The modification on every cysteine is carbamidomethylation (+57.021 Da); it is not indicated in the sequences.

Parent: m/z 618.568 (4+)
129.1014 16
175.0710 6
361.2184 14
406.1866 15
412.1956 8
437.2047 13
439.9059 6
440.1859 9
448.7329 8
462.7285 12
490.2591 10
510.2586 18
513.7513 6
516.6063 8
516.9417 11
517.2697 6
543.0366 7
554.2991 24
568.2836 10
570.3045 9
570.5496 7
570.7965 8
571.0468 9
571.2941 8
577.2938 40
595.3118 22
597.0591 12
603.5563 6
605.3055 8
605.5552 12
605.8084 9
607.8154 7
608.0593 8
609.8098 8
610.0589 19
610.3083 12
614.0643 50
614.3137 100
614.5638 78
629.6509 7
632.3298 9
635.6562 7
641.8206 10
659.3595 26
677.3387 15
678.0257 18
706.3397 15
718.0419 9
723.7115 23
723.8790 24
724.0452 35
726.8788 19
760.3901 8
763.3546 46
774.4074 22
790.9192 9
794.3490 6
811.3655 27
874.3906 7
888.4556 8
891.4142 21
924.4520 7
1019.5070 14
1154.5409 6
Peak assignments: b2 at 175.0710; y3 at 361.2184; b7²⁺ at 406.1866; a4 at 412.1956; y8-H2O²⁺ at 437.2047; y12³⁺ at 439.9059; b4 at 440.1859; b8²⁺ at 462.7285; y4 at 490.2591; y9²⁺ at 510.2586; y14³⁺ at 516.6063; y14³⁺+i at 516.9417; y19⁴⁺ at 543.0366; y15³⁺ at 554.2991; b5 at 568.2836; b15³⁺ at 570.3045; y5 at 577.2938; y11²⁺ at 595.3118; p-H2O⁴⁺ at 614.0643; p-NH3⁴⁺ at 614.3137; p-NH3⁴⁺+i at 614.5638; b17³⁺ at 632.3298; b11²⁺ at 641.8206; y12²⁺ at 659.3595; b12²⁺ at 677.3387; y18³⁺ at 678.0257; y6 at 706.3397; y19³⁺ at 723.7115; y13²⁺ at 723.8790; y19³⁺+i at 724.0452; b13²⁺ at 726.8788; y7 at 763.3546; y14²⁺ at 774.4074; b14²⁺ at 790.9192; b7-NH3 at 794.3490; b7 at 811.3655; y8-NH3 at 874.3906; y16²⁺ at 888.4556; y8 at 891.4142; b8 at 924.4520; y9 at 1019.5070; b10 at 1154.5409
ID: SSQHKQDLTEKAVKQGESEVSR (prob. 0.99)
Modifications: none
Calculated monoisotopic mass: 2470.2412 Da
Bond coverage: 18 of 21
Source protein: Cytoskeleton-associated protein 4 (CKAP4, Q07065)
Location: 178-199
Protein's organism: Homo sapiens
Observed mass: 2470.243 Da
Order taken from the database: V20-R22

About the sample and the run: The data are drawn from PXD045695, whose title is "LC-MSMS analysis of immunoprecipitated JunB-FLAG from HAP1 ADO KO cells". organism=Homo sapiens. Experimental condition: strain: HAP1; material: cells; genotype: ADO knockout, transfected with JUNB-FLAG plasmid; health: chronic myelogenous leukemia derived cell line; treatment: non-targeting control siRNA; dose: 25 nM siRNA; medium: IMDM; extract: JUNB-FLAG immunoprecipitation (Flag-Trap), Arg-C digest. Acquisition: HCD on Orbitrap Eclipse.